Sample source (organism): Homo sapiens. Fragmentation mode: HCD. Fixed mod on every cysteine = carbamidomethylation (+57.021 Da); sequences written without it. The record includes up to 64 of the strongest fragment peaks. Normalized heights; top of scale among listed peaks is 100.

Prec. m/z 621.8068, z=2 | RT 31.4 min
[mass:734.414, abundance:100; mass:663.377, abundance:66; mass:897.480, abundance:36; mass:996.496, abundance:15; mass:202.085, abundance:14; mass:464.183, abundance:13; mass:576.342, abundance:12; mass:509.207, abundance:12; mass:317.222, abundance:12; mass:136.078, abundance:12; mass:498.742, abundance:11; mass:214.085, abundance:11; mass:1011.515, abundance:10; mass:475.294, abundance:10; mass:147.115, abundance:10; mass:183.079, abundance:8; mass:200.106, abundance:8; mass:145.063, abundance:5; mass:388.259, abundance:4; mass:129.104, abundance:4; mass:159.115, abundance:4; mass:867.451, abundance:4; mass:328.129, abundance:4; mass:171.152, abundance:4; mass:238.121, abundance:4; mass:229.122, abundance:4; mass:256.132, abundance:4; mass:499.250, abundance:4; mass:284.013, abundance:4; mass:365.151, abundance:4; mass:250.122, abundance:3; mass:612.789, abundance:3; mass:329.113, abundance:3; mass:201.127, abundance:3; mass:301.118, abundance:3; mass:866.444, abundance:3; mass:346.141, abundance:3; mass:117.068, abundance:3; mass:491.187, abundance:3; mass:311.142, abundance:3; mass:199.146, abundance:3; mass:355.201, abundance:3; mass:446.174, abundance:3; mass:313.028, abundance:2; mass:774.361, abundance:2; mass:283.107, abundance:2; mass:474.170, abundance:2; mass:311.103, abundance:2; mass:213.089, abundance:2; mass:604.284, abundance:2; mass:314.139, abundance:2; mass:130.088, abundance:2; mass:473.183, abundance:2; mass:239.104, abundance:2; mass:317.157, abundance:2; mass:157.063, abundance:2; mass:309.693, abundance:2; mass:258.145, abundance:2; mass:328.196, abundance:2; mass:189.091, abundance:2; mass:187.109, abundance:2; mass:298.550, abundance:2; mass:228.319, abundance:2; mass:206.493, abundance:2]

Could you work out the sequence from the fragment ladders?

The precursor appears at m/z 621.8068 with charge 2+; its neutral mass is 1241.599 Da.

For the y series, read from the C-terminus and start from water plus a proton (19.018):
y1 147.115: +128.097 = K
y3 317.222: +170.107 = a mass that would fit A + V, or G + L/I
y4 388.259: +71.037 = A
y5 475.294: +87.035 = S
y6 576.342: +101.048 = T
y7 663.377: +87.035 = S
y8 734.414: +71.037 = A
y9 897.480: +163.066 = Y
y10 1011.515: +114.035 = N
Last y ion to whole peptide (MH+): 231.09 = a gap that this step does not resolve

b ions, from the N-terminus, starting at a proton (1.007):
b2 145.063: +144.056 = a mass that would fit G + S
b4 346.141: +201.078 = a mass that would fit N + S
b5 509.207: +163.066 = Y

The complement of y 1011.515 lies 87.04 from b 145.063: S

Reading, N- to C-terminus: [gap 144.056]SNYASTSA[gap 170.107]K (unresolved stretches are given as masses).

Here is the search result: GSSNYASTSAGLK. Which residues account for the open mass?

The gap of 144.056 is GS, calculated 144.053.
The gap of 170.107 is GL, calculated 170.106.
The whole peptide comes to 1241.589 Da, against 1241.599 measured.

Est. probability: 0.99
Ions assigned: 117.068 = a2, 129.104 = y1-H2O, 130.088 = y1-NH3, 136.078 = immonium Y, 145.063 = b2, 147.115 = y1, 189.091 = int ST, 202.085 = int SN, 214.085 = b3-H2O, 317.222 = y3, 328.129 = b4-H2O, 329.113 = b4-NH3, 346.141 = b4, 365.151 = int SNY, 388.259 = y4, 475.294 = y5, 509.207 = b5, 576.342 = y6, 663.377 = y7, 734.414 = y8, 897.480 = y9, 1011.515 = y10